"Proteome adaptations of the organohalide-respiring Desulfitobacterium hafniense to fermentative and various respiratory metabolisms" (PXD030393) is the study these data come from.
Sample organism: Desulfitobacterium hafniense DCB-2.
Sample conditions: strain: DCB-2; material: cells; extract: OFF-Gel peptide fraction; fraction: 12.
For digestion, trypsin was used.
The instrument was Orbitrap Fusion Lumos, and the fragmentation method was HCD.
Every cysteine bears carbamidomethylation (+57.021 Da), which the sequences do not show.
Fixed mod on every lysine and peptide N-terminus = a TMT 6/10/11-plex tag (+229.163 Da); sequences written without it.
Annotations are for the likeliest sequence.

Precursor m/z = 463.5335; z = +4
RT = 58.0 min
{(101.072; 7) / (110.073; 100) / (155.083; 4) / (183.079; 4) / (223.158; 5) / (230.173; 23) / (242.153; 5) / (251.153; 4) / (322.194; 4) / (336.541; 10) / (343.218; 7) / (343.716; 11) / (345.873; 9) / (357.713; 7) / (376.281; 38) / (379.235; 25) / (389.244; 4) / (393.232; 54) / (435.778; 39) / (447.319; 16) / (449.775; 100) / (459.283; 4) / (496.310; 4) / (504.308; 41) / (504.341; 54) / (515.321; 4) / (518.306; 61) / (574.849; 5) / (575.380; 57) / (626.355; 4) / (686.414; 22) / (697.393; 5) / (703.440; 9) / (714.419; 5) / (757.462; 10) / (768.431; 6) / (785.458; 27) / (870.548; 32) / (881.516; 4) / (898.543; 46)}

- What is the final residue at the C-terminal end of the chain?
  K = lysine.

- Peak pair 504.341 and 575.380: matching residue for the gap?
  Between the peaks lies a gap of 71.039, matching alanine (A), for which the residue mass is 71.037.

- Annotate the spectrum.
  376.281 y1; 447.319 y2; 504.341 y3; 575.380 y4; 703.440 y5; 515.321 b2; 322.194 b3++; 714.419 b4; 357.713 b4++; 785.458 b5; 393.232 b5++; 898.543 b6; 449.775 b6++; 518.306 b7++; 345.873 b7+++; 574.849 b8++; 686.414 y5-NH3; 626.355 b3-NH3; 697.393 b4-NH3; 768.431 b5-NH3; 881.516 b6-NH3; 757.462 a5; 870.548 a6; 459.283 prec-NH3++++; 223.158 int LH-CO; 242.153 int LQ; 251.153 int LH; 101.072 imm. Q; 110.073 imm. H; 230.173 whole tag

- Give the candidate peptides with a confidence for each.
  REQAALHLQAGAK
Estimated confidence: very strong

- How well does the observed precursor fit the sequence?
  That is an error of +8.5 ppm, since the calculated m/z is 463.5296.

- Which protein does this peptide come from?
  Glyceraldehyde-3-phosphate dehydrogenase (Dhaf_2756, B8FWG9), residues 104 to 116.